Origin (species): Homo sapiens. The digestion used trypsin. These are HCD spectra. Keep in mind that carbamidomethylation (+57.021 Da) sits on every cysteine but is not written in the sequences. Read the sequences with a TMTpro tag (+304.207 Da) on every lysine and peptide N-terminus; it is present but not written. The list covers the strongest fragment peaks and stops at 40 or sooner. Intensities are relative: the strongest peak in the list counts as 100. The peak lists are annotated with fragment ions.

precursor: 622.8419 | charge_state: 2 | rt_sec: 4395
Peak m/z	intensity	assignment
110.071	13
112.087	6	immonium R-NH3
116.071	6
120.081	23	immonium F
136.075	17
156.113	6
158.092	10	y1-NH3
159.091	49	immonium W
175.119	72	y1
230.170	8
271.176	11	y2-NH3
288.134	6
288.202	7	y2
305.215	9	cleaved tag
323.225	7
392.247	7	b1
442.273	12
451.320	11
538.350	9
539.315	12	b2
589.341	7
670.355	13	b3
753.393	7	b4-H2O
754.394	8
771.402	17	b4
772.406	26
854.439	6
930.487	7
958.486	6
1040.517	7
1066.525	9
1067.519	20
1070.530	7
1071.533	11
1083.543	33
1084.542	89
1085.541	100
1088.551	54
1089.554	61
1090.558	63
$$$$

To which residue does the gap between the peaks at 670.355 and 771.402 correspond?
Delta = 101.047; match: threonine (T) (residue mass 101.048).

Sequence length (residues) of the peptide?
Length: 7 residues.

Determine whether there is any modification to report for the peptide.
No, none to report.

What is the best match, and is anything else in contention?
1. SFMTWLR 0.99

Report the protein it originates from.
Mediator of RNA polymerase II transcription subunit 27 (MED27, Q6P2C8), residues 265 to 271.

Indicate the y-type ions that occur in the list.
y1 and y2.

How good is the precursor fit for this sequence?
The deviation from the calculated m/z of 622.8427 is -1.3 ppm.

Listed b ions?
b1, b2, b3 and b4.